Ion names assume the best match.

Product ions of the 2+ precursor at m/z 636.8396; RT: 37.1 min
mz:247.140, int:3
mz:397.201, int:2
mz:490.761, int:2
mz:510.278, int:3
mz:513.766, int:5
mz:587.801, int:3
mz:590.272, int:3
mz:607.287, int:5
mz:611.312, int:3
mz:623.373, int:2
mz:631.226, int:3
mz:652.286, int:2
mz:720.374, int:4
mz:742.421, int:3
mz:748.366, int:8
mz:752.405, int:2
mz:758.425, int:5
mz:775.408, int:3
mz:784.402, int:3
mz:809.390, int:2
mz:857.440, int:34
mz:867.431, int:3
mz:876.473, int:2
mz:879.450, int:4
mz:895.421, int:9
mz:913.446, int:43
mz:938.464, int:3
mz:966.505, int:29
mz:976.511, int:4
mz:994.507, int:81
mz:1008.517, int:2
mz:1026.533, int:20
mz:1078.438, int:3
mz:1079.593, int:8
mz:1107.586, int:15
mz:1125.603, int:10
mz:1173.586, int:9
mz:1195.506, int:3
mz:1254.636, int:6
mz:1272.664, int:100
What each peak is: 913.446 (y7), 1026.533 (y8 +L), 513.766 (y8²⁺), 1173.586 (y9 +F), 247.140 (b2 +VF), 742.421 (b6), 857.440 (b7 +D), 994.507 (b8 +H), 1107.586 (b9 +L), 895.421 (y7-H2O), 1008.517 (y8-H2O), 976.511 (b8-H2O), 966.505 (a8), 1079.593 (a9), 1272.664 (parent), 748.366 (internal PREDHL)
Best candidate: VFLPREDHLF
Certainty: very high
Formula: C61H89N15O15; Calculated monoisotopic mass: 1271.6663 Da; Error: -1.3 ppm; Cleavages seen: 7 of 9; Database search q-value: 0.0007; Residues the ladder does not order: P4-E6

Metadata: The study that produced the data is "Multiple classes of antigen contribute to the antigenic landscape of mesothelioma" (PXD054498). Derived from Homo sapiens. Experimental condition: material: pleural effusion cells; clinical group: epithelioid malignant pleural mesothelioma; extract: HLA class I peptides (W6/32 immunoprecipitation). Peptides analyzed as is, no protease digest. MS instrument: Bruker Daltonics timsTOF series.